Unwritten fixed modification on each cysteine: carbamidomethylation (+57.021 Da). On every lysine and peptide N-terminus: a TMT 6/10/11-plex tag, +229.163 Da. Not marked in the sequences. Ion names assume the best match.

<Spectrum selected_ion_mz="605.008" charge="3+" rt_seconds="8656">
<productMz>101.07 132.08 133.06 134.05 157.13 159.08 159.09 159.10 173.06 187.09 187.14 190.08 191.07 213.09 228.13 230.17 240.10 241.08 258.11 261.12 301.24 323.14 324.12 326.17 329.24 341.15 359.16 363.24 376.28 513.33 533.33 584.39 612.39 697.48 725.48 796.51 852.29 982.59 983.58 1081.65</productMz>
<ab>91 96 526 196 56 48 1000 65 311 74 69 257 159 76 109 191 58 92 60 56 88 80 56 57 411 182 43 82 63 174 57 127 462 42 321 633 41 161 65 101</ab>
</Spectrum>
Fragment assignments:
101.07  immonium Q
133.06  y1
159.09  immonium W
173.06  y2-NH3
190.08  y2
228.13  internal VQ
230.17  whole tag
240.10  internal QE-H2O
258.11  internal QE
261.12  y3
301.24  a1
329.24  b1
341.15  internal QET-H2O
359.16  internal QET
513.33  b3
584.39  a4
612.39  b4
697.48  a5
725.48  b5
796.51  b6
982.59  b7
Match: VPSVLAWVQETIAGN
Match confidence: 0.99
PTMs: only the fixed ones | Theoretical neutral mass: 1811.9984 Da | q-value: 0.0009 | Measured neutral mass: 1812.002 Da

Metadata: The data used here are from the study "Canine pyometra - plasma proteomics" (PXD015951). Sampled organism(s): Canis lupus familiaris. Plasma proteome profiles of dogs with pyometra, a uterine inflammatory disease from secondary bacterial infection, were compared with clinically healthy dogs. Six healthy and six affected bitches were analysed with TMT sixplex labelling, with a pooled internal standard in each set. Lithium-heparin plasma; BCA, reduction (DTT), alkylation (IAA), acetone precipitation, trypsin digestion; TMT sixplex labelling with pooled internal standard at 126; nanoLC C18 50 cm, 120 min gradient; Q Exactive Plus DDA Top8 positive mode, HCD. The sample: material: blood plasma. Digest: trypsin. What were the spectra measured on? Q Exactive Plus.